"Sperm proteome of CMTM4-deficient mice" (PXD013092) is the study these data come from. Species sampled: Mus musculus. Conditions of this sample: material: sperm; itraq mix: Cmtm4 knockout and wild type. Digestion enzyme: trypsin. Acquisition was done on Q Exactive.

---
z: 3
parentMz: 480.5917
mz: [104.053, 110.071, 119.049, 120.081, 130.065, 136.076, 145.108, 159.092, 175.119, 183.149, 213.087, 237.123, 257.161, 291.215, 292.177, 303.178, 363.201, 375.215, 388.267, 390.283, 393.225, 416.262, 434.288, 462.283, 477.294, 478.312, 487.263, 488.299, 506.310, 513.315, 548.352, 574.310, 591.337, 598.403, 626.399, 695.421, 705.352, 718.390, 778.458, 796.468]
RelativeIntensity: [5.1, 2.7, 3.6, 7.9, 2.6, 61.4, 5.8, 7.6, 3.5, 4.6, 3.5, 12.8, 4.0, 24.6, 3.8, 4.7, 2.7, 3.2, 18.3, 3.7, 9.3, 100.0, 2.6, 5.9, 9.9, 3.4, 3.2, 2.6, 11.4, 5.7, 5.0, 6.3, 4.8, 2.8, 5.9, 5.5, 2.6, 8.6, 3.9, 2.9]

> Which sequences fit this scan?
1) [iTRAQ4plex]-FTLPDMNWK[iTRAQ4plex], probability 99%

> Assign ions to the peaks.
104.05: Imm-M | 120.08: Imm-F | 145.11: whole tag | 159.09: Imm-W | 291.22: y1 | 292.18: b1 | 375.22: b2-18 | 393.23: b2 | 477.29: y2 | 478.31: a3 | 488.30: b3-18 | 506.31: b3 | 574.31: y3-17 | 591.34: y3 | 705.35: y4-17 | 718.39: b5

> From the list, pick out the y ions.
y1, y2 and y3.